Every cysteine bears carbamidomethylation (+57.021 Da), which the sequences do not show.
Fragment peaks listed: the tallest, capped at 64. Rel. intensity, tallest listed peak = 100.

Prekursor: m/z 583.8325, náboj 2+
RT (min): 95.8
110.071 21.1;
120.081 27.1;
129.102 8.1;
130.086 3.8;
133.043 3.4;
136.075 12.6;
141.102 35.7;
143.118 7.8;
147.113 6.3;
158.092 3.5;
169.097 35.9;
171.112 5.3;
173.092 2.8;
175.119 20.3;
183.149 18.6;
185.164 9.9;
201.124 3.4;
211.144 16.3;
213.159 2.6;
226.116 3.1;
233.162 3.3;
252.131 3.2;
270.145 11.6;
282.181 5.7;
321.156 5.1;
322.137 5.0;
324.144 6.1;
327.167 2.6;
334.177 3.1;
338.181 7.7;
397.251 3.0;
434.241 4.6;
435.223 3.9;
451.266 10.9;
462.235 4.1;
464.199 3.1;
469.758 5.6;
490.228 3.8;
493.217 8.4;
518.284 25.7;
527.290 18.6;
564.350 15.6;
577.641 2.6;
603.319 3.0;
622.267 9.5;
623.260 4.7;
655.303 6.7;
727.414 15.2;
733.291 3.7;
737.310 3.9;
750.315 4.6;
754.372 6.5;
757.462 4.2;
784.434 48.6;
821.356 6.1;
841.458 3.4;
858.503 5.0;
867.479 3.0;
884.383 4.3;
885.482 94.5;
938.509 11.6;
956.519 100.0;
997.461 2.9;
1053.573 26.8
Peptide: LPATGYLIYR
Confidence: firm
Alternatives: -
Mods: none
Monoisotopic mass: 1165.6495 Da
Matched intensity: 74%
Backbone bonds with an ion: 9 of 9
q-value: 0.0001
From protein: Ras and Rab interactor 1 (Rin1, Q921Q7)
Neutral mass: 1165.650 Da
Residues whose order the peaks leave open: none
Annotated peaks:
- 956.519: y8
- 885.482: y7
- 784.434: y6
- 169.097: PA internal
- 141.102: PA-CO internal
- 1053.573: y9
- 518.284: y9-H2O^2
- 175.119: y1
- 183.149: a2
- 527.290: y9^2
- 211.144: b2
- 564.350: y4
- 727.414: y5
- 136.075: immonium Y
- 938.509: y8-H2O
- 270.145: PAT internal
- 451.266: y3
- 338.181: y2
- 282.181: b3
- 469.758: y8-H2O^2
- 321.156: y2-NH3
- 322.137: TGY internal
- 434.241: y3-NH3
- 435.223: TGYL internal
- 490.228: PATGY internal
- 158.092: y1-NH3
- 334.177: GYL internal
- 867.479: y7-H2O
- 603.319: b6
- 173.092: AT internal
- 327.167: PATG internal
Another precursor seems to contribute: TSDFNTFLAQEGCTR (3+), giving y4 493.217, y6 750.315, y7 821.356, b9 997.461

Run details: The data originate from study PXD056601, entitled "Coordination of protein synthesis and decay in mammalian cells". Biological source: Mus musculus. Enzymatic digestion was performed using trypsin. MS/MS on Orbitrap Exploris 480, fragmentation by HCD.